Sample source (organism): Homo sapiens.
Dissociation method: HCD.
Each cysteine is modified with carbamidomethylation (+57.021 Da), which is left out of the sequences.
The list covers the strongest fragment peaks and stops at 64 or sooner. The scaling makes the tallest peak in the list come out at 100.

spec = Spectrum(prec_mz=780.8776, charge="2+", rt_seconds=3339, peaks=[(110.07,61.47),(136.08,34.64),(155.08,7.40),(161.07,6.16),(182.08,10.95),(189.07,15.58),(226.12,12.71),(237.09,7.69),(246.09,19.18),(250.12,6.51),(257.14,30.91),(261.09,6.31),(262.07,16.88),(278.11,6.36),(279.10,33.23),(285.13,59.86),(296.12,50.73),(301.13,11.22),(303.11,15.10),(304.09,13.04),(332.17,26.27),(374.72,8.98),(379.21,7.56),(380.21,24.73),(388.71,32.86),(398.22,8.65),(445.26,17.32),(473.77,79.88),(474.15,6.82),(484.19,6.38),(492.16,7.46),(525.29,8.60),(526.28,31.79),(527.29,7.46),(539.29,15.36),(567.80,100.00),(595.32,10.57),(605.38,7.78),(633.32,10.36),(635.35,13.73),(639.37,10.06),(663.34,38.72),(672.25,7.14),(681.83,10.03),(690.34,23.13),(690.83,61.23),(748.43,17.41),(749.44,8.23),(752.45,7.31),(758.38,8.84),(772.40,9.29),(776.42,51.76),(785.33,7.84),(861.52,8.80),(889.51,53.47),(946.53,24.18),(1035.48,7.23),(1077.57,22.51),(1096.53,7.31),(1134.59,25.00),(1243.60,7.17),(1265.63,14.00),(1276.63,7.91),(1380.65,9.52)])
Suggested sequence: HFLQHLLGMGMNY, probability 99%
Explained intensity: 77%; From protein: SHC-transforming protein 4 (SHC4, Q6S5L8); Stretches of unproven order: H1-F2
Labelled peaks: 110.07 is imm H, 136.08 is imm Y, 161.07 is internal-GM-CO, 182.08 is y1, 189.07 is internal-GM, 246.09 is internal-MN, 257.14 is a2, 278.11 is y2-H2O, 279.10 is y2-NH3, 285.13 is b2, 296.12 is y2, 303.11 is internal-GMN, 379.21 is internal-LQH, 380.21 is b3-H2O, 388.71 is b6 2+, 398.22 is b3, 445.26 is b7 2+, 473.77 is b8 2+, 484.19 is y4, 526.28 is b4, 539.29 is b9 2+, 567.80 is b10 2+, 633.32 is b11 2+, 635.35 is a5, 663.34 is b5, 672.25 is y6, 681.83 is b12-NH3 2+, 690.34 is b12 2+, 748.43 is a6, 776.42 is b6, 785.33 is y7, 889.51 is b7, 946.53 is b8, 1035.48 is y9, 1077.57 is b9, 1134.59 is b10, 1265.63 is b11, 1276.63 is y11